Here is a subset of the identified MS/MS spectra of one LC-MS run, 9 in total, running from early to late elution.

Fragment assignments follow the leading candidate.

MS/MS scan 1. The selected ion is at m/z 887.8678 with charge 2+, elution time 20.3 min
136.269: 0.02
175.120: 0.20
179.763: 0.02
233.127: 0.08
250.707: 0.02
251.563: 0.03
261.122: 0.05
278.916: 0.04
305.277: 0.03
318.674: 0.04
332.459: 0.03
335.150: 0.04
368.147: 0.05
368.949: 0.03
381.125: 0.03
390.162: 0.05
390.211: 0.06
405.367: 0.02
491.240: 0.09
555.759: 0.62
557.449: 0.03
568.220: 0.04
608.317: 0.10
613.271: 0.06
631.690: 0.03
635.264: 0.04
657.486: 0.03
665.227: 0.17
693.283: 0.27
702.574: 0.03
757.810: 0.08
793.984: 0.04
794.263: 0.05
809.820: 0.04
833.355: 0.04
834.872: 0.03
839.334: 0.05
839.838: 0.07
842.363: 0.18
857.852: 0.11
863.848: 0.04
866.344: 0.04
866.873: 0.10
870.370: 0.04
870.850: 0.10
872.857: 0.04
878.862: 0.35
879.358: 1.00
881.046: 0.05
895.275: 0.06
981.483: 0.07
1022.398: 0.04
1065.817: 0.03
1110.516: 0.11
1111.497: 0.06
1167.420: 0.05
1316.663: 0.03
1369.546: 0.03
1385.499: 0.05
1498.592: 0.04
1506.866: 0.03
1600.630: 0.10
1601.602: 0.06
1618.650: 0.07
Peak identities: y1 (175.120) | y3 (390.211) | y5 (608.317) | y8 (981.483) | y8^2 (491.240) | y9 (1110.516) | y9^2 (555.759) | y10^2 (613.271) | y11^2 (693.283) | y12^2 (757.810) | y13^2 (839.334) | b2 (261.122) | b3 (390.162) | b5 (665.227) | b6 (794.263) | b9 (1167.420) | b11 (1385.499) | b13 (1600.630) | a2 (233.127) | precursor-H2O^2 (878.862) | precursor-NH3^2 (879.358) | y13^2 13C (839.838)
Possible identities:
  PYEC(+57.02)DEC(+57.02)GRAFSQR (confidence 99%)
PTMs: carbamidomethylation on C4 and carbamidomethylation on C7; Theoretical neutral mass: 1773.7199 Da; Share of listed intensity explained: 66%; Observed mass: 1773.721 Da; Order not fixed by the main ion series: C7-R9, A10-F11, S12-Q13

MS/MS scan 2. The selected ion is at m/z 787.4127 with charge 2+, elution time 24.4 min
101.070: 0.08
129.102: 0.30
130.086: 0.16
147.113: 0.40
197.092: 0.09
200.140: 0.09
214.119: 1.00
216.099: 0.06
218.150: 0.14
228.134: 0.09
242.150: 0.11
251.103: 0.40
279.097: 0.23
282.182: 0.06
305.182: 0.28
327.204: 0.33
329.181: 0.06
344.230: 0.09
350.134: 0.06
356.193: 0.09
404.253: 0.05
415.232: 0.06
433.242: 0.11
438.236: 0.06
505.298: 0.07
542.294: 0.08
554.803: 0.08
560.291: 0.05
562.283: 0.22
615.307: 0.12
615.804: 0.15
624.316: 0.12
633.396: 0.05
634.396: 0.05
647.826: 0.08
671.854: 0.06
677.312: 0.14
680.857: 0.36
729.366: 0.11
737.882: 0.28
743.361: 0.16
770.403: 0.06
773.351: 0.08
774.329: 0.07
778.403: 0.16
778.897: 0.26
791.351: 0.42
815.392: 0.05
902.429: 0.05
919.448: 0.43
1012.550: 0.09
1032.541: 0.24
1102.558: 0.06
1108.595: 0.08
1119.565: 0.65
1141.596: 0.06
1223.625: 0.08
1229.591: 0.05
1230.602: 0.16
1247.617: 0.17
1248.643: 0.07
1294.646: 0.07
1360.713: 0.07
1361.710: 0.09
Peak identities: y1 (147.113) | y2 (218.150) | y3 (305.182) | y4 (433.242) | y5 (562.283) | y6 (677.312) | y7 (791.351) | y8 (919.448) | y9 (1032.541) | y10 (1119.565) | y10^2 (560.291) | y11 (1247.617) | y11^2 (624.316) | y12 (1360.713) | y12^2 (680.857) | y13^2 (737.882) | b2 (214.119) | b3 (327.204) | b5 (542.294) | b9 (1012.550) | b10 (1141.596) | y1-H2O (129.102) | y1-NH3 (130.086) | y2-H2O (200.140) | y4-H2O (415.232) | y7-H2O (773.351) | y7-NH3 (774.329) | y8-NH3 (902.429) | y11-NH3 (1230.602) | y11-H2O^2 (615.307) | y11-NH3^2 (615.804) | y12-H2O^2 (671.854) | y13-NH3^2 (729.366) | b2-NH3 (197.092) | b4-NH3 (438.236) | precursor-H2O^2 (778.403) | precursor-NH3^2 (778.897) | int(QS) (216.099) | int(NL) (228.134) | int(LQ) (242.150) | int(LQS) (329.181) | int(NLQ) (356.193) | imm Q (101.070) | y12 13C (1361.710)
Possible identities:
  VNLQSLKNDEQSAK (confidence 99%)
PTMs: none; Theoretical neutral mass: 1572.8107 Da; Share of listed intensity explained: 81%; Observed mass: 1572.811 Da; Order not fixed by the main ion series: none
Further peaks fit a co-eluting peptide: DYADSNC(+57.02)LKTSGIK, 2+, precursor 786.37. Ions: b2 (279.097) | b3 (350.134) | y4 (404.253) | y5 (505.298) | y6 (633.396)

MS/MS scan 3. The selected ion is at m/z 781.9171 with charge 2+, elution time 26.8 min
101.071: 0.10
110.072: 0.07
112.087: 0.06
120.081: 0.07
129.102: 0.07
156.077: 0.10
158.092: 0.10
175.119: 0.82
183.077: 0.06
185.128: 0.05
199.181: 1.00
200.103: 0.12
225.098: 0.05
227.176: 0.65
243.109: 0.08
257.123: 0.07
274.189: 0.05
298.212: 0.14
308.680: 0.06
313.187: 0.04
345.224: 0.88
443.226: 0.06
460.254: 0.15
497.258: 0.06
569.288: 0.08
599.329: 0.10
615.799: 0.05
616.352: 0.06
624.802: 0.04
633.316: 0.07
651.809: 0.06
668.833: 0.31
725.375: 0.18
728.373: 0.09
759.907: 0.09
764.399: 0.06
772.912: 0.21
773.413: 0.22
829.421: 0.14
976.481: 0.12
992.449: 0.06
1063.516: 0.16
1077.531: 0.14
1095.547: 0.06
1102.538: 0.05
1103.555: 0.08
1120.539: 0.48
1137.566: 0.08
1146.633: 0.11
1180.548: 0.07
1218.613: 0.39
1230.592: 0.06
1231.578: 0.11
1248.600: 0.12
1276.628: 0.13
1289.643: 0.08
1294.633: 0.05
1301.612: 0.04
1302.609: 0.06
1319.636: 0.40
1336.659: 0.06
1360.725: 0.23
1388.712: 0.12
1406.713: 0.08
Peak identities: y1 (175.119) | y2 (274.189) | y3 (345.224) | y4 (460.254) | y5 (616.352) | y8^2 (497.258) | y10 (1137.566) | y10^2 (569.288) | y11^2 (633.316) | y12 (1336.659) | y12^2 (668.833) | y13^2 (725.375) | b2 (227.176) | b3 (298.212) | b11 (1218.613) | b12 (1289.643) | b13 (1388.712) | y1-NH3 (158.092) | y4-NH3 (443.226) | y5-NH3 (599.329) | y6-NH3 (728.373) | y7-NH3 (829.421) | y8-NH3 (976.481) | y9-NH3 (1063.516) | y10-NH3 (1120.539) | y11-NH3 (1248.600) | y11-NH3^2 (624.802) | y12-NH3 (1319.636) | a2 (199.181) | a13 (1360.725) | precursor-H2O^2 (772.912) | int(IA) (185.128) | int(AQ) (200.103) | int(AQG) (257.123) | int(IAQ) (313.187) | imm Q (101.071) | imm R-NH3 (112.087) | imm F (120.081) | precursor-H2O^2 13C (773.413)
Possible identities:
  LIAQGSFTERDAVR (confidence 99%)
PTMs: none; Theoretical neutral mass: 1561.8213 Da; Share of listed intensity explained: 81%; Observed mass: 1561.820 Da; Order not fixed by the main ion series: G5-S6, F7-E9

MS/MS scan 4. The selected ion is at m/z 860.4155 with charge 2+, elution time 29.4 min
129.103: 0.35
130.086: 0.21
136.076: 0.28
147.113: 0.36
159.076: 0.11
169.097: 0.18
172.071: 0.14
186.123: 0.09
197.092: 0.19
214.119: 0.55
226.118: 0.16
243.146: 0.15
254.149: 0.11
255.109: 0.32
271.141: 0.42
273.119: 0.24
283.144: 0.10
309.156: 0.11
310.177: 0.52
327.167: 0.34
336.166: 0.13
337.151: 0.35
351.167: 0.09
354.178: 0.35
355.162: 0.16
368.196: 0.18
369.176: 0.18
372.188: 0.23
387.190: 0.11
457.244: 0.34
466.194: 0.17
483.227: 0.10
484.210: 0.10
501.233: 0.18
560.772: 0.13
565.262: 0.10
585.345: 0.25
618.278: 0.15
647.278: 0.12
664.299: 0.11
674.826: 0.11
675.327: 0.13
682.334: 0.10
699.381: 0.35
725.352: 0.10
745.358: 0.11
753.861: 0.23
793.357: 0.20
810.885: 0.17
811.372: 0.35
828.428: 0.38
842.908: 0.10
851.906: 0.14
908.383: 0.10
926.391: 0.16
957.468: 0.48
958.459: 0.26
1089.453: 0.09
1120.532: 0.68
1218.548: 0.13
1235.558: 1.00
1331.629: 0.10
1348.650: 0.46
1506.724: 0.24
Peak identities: y1 (147.113) | y2 (310.177) | y3 (457.244) | y4 (585.345) | y5 (699.381) | y6 (828.428) | y7 (957.468) | y8 (1120.532) | y8^2 (560.772) | y9 (1235.558) | y9^2 (618.278) | y10 (1348.650) | y10^2 (674.826) | y11^2 (725.352) | y12 (1506.724) | y12^2 (753.861) | y13^2 (810.885) | b2 (214.119) | b3 (271.141) | b4 (372.188) | y1-H2O (129.103) | y1-NH3 (130.086) | y9-NH3 (1218.548) | y10-NH3 (1331.629) | b2-NH3 (197.092) | b4-H2O (354.178) | b4-NH3 (355.162) | b7-H2O (745.358) | a2 (186.123) | a3 (243.146) | precursor-NH3^2 (851.906) | int(GT) (159.076) | int(NG) (172.071) | int(NGT-H2O) (255.109) | int(NGT) (273.119) | int(GTLD) (387.190) | int(EENK) (501.233) | imm Y (136.076) | y10^2 13C (675.327)
Possible identities:
  VNGTLDYEENKFYK (confidence 99%)
PTMs: none; Theoretical neutral mass: 1718.8152 Da; Share of listed intensity explained: 73%; Observed mass: 1718.816 Da; Order not fixed by the main ion series: none

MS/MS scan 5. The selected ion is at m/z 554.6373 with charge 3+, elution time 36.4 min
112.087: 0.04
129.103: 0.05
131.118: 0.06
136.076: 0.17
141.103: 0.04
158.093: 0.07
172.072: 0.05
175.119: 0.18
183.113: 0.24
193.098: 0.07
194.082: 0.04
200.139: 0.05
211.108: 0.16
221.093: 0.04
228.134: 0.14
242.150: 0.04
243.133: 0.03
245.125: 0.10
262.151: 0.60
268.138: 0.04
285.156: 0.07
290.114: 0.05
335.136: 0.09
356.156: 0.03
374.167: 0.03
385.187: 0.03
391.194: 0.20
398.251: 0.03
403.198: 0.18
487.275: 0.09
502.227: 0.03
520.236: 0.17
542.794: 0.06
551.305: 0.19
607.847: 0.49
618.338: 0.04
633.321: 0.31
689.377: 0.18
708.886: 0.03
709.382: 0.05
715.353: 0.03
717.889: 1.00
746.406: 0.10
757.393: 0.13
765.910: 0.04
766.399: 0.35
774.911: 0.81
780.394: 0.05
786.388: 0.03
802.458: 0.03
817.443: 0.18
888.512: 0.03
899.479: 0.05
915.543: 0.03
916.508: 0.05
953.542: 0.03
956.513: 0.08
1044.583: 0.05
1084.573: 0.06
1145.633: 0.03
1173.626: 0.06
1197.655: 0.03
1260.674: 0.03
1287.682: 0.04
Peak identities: y1 (175.119) | y2 (262.151) | y3 (391.194) | y4 (520.236) | y5 (633.321) | y6 (746.406) | y7 (817.443) | y8^2 (487.275) | y9^2 (551.305) | y10^2 (607.847) | y11^2 (689.377) | y12^2 (717.889) | y13^2 (774.911) | b2 (228.134) | b3 (285.156) | b8 (916.508) | y1-NH3 (158.093) | y2-NH3 (245.125) | y3-NH3 (374.167) | y4-H2O (502.227) | y8-NH3 (956.513) | y9-NH3 (1084.573) | y9-NH3^2 (542.794) | y10-NH3 (1197.655) | y12-H2O^2 (708.886) | y12-NH3^2 (709.382) | y13-H2O^2 (765.910) | y13-NH3^2 (766.399) | b2-NH3 (211.108) | b8-NH3 (899.479) | a2 (200.139) | a8 (888.512) | int(NG) (172.072) | int(GY-CO) (193.098) | int(GY) (221.093) | int(LQ) (242.150) | int(LE) (243.133) | int(NGY) (335.136) | int(LQR) (398.251) | imm R-NH3 (112.087) | imm Y (136.076)
Possible identities:
  LNGYLQRAILEESR (confidence 99%)
PTMs: none; Theoretical neutral mass: 1660.8897 Da; Share of listed intensity explained: 83%; Observed mass: 1660.890 Da; Order not fixed by the main ion series: none

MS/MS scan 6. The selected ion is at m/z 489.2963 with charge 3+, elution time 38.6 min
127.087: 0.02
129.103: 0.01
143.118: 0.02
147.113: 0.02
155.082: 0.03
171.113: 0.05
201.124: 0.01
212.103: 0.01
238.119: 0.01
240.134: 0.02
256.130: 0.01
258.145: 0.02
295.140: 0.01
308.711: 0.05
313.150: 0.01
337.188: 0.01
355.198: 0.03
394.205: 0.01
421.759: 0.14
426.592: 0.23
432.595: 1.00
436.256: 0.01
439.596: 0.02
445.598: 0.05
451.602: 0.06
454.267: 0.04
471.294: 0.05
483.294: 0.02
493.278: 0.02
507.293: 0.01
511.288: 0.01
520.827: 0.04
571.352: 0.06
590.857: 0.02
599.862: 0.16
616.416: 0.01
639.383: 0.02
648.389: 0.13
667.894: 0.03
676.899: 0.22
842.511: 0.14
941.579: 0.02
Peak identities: y1 (147.113) | y5 (616.416) | y5^2 (308.711) | y7 (842.511) | y7^2 (421.759) | y8 (941.579) | y8^2 (471.294) | y9^2 (520.827) | y10^2 (571.352) | y11^2 (599.862) | y12^2 (648.389) | y12^3 (432.595) | y13^2 (676.899) | y13^3 (451.602) | b2 (171.113) | y1-H2O (129.103) | y11-H2O^2 (590.857) | y12-H2O^2 (639.383) | y13-H2O^2 (667.894) | b6-H2O (507.293) | a2 (143.118) | precursor-H2O^3 (483.294) | int(GP-CO) (127.087) | int(GP) (155.082) | int(TV) (201.124) | int(GPG) (212.103) | int(PGT-H2O) (238.119) | int(GTV-H2O) (240.134) | int(PGT) (256.130) | int(GTV) (258.145) | int(GPGT) (313.150) | int(PGTV) (355.198) | int(PGTVV) (454.267)
Possible identities:
  LGPGTVVPELRSLK (confidence 99%)
PTMs: none; Theoretical neutral mass: 1464.8664 Da; Share of listed intensity explained: 87%; Observed mass: 1464.867 Da; Order not fixed by the main ion series: P8-E9, L10-L13

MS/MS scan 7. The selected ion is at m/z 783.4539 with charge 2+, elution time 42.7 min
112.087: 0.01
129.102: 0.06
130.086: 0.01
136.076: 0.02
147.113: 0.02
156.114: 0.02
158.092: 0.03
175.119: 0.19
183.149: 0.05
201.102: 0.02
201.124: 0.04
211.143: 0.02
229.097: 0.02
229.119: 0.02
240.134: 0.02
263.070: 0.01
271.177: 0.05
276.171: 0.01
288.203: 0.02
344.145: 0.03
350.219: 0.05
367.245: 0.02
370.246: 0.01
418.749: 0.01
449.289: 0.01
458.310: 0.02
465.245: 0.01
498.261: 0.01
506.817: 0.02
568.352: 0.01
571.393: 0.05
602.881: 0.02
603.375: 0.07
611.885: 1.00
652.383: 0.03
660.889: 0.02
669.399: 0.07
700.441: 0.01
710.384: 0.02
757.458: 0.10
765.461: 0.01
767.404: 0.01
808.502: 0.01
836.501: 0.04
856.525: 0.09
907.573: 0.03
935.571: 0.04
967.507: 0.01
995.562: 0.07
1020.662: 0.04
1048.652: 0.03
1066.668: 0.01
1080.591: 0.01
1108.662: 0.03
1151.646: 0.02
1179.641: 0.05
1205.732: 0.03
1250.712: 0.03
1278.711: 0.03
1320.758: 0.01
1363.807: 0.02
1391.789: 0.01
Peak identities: y1 (175.119) | y2 (288.203) | y4 (458.310) | y5 (571.393) | y6 (700.441) | y7 (757.458) | y8 (856.525) | y9^2 (506.817) | y11^2 (611.885) | y12^2 (669.399) | b2 (229.119) | b3 (344.145) | b6 (710.384) | b9^2 (498.261) | b11 (1179.641) | b12 (1278.711) | b13 (1391.789) | y1-NH3 (158.092) | y2-NH3 (271.177) | y3-NH3 (370.246) | y11-NH3 (1205.732) | y11-H2O^2 (602.881) | y11-NH3^2 (603.375) | y12-NH3 (1320.758) | y12-NH3^2 (660.889) | a2 (201.124) | a11 (1151.646) | a12 (1250.712) | int(PI-CO) (183.149) | int(PI) (211.143) | int(PIR) (367.245) | int(PIRVGE) (652.383) | imm R-NH3 (112.087)
Possible identities:
  VEDPIRVGEIAVLR (confidence 99%)
PTMs: none; Theoretical neutral mass: 1564.8937 Da; Share of listed intensity explained: 76%; Observed mass: 1564.893 Da; Order not fixed by the main ion series: V1-E2, P4-I5

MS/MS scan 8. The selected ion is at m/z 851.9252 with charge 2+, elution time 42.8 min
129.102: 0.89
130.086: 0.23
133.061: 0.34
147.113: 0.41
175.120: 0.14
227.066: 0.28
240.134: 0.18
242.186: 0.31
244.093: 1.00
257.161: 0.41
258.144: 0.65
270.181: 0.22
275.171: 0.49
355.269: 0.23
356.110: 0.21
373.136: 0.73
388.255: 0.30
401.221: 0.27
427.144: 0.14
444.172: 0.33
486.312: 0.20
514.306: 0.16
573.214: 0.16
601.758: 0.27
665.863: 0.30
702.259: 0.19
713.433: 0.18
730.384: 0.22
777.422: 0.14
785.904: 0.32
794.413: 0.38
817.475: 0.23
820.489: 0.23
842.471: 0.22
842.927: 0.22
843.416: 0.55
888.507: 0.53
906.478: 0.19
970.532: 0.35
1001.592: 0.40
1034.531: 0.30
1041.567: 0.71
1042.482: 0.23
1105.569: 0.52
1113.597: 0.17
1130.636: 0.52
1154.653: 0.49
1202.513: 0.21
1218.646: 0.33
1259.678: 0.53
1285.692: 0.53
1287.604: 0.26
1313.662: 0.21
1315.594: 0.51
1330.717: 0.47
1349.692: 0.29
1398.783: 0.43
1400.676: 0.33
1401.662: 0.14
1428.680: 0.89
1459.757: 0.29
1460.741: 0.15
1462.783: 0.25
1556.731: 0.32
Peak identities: y1 (147.113) | y2 (275.171) | y3 (388.255) | y6 (817.475) | y7 (888.507) | y8 (1001.592) | y9 (1130.636) | y10 (1259.678) | y11 (1330.717) | y11^2 (665.863) | y12 (1459.757) | y12^2 (730.384) | y13^2 (794.413) | b2 (244.093) | b3 (373.136) | b4 (444.172) | b5 (573.214) | b6 (702.259) | b9 (1042.482) | b10 (1202.513) | b10^2 (601.758) | b11 (1315.594) | b12 (1428.680) | b13 (1556.731) | y1-H2O (129.102) | y1-NH3 (130.086) | y2-H2O (257.161) | y2-NH3 (258.144) | y13-NH3^2 (785.904) | b2-NH3 (227.066) | b3-NH3 (356.110) | b4-NH3 (427.144) | a11 (1287.604) | a12 (1400.676) | precursor-H2O^2 (842.927) | precursor-NH3^2 (843.416)
Possible identities:
  DQEAEEIARC(+57.02)LLQK (confidence 99%)
PTMs: carbamidomethylation on C10; Theoretical neutral mass: 1701.8356 Da; Share of listed intensity explained: 65%; Observed mass: 1701.836 Da; Order not fixed by the main ion series: none

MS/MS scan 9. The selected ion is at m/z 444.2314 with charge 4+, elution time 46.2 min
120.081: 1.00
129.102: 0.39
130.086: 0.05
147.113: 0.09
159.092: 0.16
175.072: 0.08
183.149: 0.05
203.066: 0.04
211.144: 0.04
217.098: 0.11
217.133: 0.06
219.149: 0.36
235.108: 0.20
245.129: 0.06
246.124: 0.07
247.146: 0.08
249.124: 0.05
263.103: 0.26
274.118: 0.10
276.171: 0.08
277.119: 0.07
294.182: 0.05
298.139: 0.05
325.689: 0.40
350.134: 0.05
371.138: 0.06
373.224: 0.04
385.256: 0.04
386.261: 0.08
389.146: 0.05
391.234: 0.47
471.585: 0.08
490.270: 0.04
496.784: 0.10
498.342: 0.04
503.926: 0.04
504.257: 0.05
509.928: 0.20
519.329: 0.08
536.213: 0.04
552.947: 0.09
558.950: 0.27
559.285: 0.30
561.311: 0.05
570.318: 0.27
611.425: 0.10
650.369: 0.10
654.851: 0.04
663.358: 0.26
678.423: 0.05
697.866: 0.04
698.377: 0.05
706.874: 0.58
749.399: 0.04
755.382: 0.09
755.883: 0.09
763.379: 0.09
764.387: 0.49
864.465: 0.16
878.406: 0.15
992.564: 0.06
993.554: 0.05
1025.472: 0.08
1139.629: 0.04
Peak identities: y1 (147.113) | y2 (294.182) | y3 (391.234) | y4 (519.329) | y5 (650.369) | y5^2 (325.689) | y7 (864.465) | y8 (992.564) | y8^2 (496.784) | y9 (1139.629) | y9^2 (570.318) | y10^2 (663.358) | y11^2 (706.874) | y11^3 (471.585) | y12^2 (764.387) | y12^3 (509.928) | y13^3 (558.950) | b2 (247.146) | y1-H2O (129.102) | y1-NH3 (130.086) | y2-H2O (276.171) | y3-H2O (373.224) | y9-H2O^2 (561.311) | y10-NH3^2 (654.851) | y11-H2O^2 (697.866) | y12-H2O^2 (755.382) | a2 (219.149) | int(DS-CO) (175.072) | int(DS) (203.066) | int(PF-CO) (217.133) | int(FD-CO) (235.108) | int(PF) (245.129) | int(SW-CO) (246.124) | int(FD) (263.103) | int(SW) (274.118) | int(FDS) (350.134) | int(DSW-H2O) (371.138) | int(DSW) (389.146) | int(FKVD) (490.270) | int(FDSW) (536.213) | imm F (120.081) | imm W (159.092) | y13^3 13C (559.285) | y12-H2O^2 13C (755.883)
Possible identities:
  VFDSWFKVDMKPFK (confidence 99%)
PTMs: none; Theoretical neutral mass: 1772.8960 Da; Share of listed intensity explained: 85%; Observed mass: 1772.896 Da; Order not fixed by the main ion series: V8-D9

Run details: The sample: run type: standard. MS2 fragmentation method: HCD. No biological sample was used; the peptides were synthesised.